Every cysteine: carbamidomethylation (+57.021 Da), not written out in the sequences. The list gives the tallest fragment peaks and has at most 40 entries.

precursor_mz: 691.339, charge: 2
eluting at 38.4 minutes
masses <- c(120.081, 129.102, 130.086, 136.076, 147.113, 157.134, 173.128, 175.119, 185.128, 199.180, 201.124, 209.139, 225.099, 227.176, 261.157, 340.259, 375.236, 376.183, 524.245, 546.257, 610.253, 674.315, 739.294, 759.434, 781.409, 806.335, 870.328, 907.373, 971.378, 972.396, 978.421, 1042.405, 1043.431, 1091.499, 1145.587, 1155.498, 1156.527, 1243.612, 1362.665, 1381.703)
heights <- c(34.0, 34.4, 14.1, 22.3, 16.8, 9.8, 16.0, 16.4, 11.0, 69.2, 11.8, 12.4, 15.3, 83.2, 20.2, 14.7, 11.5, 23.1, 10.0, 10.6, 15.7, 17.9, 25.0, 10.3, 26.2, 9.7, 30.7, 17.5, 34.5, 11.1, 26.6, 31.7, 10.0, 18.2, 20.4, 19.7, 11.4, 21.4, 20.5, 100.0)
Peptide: LLLATMESM[+15.9949]N[+0.9840]GGK
Assignment confidence: 99%
Modified residues: oxidation on M9 and deamidation on N10; Elemental formula: C57H100N14O21S2; Calculated mass: 1380.6629 Da; Share of listed intensity explained: 54%; Backbone bonds with an ion: 9 of 12; Neutral mass: 1380.663 Da; Order taken from the database: S8-M9
Peak labels: 129.102 -> y1-H2O, 130.086 -> y1-NH3, 147.113 -> y1, 157.134 -> internal LA-CO, 185.128 -> internal LA, 199.180 -> a2, 227.176 -> b2, 261.157 -> y3, 340.259 -> b3, 376.183 -> y4, 610.253 -> y6, 739.294 -> y7, 806.335 -> y8-CH4SO, 870.328 -> y8, 971.378 -> y9, 978.421 -> y10-CH4SO, 1042.405 -> y10, 1091.499 -> y11-CH4SO, 1155.498 -> y11

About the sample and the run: Species: Homo sapiens. Sample conditions: material: laser-microdissected glomeruli (FFPE kidney biopsy). Protease for the digest: trypsin.